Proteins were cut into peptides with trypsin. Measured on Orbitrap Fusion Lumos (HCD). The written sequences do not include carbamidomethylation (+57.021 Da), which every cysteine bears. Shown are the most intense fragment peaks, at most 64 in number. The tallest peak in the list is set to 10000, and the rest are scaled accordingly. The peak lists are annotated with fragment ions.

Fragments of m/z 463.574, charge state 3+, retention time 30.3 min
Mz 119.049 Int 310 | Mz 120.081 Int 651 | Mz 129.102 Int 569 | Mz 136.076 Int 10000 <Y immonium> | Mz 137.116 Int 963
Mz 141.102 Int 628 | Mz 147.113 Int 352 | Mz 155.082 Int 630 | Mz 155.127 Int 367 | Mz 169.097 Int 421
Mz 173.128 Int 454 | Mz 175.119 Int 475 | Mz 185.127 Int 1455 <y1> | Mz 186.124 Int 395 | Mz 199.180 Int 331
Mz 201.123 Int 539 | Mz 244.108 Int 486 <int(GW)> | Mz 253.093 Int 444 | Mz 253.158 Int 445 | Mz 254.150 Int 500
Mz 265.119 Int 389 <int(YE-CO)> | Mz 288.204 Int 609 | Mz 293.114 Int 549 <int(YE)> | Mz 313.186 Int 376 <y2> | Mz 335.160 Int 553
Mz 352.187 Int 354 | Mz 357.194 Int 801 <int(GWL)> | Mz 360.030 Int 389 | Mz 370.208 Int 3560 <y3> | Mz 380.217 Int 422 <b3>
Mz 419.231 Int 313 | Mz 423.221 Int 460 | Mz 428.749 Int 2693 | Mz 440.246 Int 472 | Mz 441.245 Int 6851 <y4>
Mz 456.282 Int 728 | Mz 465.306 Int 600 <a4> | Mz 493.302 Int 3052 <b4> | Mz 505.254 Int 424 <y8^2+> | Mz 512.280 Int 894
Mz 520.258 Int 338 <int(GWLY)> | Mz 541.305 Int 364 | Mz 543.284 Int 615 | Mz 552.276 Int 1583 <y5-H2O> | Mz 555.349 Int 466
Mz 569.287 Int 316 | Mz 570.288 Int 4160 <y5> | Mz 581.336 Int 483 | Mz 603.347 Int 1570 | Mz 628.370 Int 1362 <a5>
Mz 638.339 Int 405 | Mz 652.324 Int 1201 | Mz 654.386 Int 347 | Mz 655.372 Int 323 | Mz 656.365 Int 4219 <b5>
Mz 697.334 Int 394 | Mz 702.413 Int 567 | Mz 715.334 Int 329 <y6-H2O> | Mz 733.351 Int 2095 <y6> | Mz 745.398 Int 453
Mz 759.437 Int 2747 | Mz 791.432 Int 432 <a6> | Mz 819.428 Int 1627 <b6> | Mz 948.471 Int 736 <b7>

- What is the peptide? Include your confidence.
  K[Label:13C(6)15N(2)]GWLYYEAGQR[Label:13C(6)15N(4)]
Reliability: firm